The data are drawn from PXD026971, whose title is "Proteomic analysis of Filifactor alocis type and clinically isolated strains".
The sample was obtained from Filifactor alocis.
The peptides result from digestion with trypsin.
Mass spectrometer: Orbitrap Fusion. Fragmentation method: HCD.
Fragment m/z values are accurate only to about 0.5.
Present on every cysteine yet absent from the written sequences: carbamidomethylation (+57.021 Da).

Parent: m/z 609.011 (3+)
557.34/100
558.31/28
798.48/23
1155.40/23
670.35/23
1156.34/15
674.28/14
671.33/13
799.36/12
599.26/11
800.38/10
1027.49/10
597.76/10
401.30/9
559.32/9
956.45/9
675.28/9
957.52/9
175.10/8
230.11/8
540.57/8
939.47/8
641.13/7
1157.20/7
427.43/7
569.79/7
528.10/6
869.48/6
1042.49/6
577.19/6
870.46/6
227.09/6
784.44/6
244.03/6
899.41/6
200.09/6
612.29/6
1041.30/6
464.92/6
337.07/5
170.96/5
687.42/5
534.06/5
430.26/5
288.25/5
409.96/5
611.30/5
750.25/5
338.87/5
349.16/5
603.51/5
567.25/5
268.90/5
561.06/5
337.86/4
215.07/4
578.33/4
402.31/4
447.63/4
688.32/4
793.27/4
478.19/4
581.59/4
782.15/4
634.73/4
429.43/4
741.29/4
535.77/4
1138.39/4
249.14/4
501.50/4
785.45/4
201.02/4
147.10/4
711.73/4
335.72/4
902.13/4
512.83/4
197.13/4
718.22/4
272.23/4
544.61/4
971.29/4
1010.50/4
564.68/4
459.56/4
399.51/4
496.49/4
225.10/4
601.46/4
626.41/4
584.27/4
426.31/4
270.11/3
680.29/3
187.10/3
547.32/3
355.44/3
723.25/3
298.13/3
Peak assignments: 175.10 [y1 +R]; 401.30 [y3 +LL]; 557.34 [y5 +GV]; 784.44 [y7 +NI]; 899.41 [y8 +D]; 956.45 [y9 +G]; 1027.49 [y10 +A]; 599.26 [b5]; 798.48 [b7 +AQ]; 869.48 [b8 +A]; 1155.40 [b11 +GDN]; 634.73 [b12++ +I]; 225.10 [b2-NH3]; 670.35 [y6 or b6]; 558.31 [y5 M+1]; 799.36 [b7 M+1]; 1156.34 [b11 M+1]
Rank 1: KLLDEAQAGDNIGVLLR
ID confidence: 0.99
Modifications: none
Molecular formula: C79H137N23O26
Calculated mass: 1824.0105 Da
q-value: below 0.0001
Measured neutral mass: 1824.011 Da
Stretches of unproven order: K1-E5, A6-Q7, G13-V14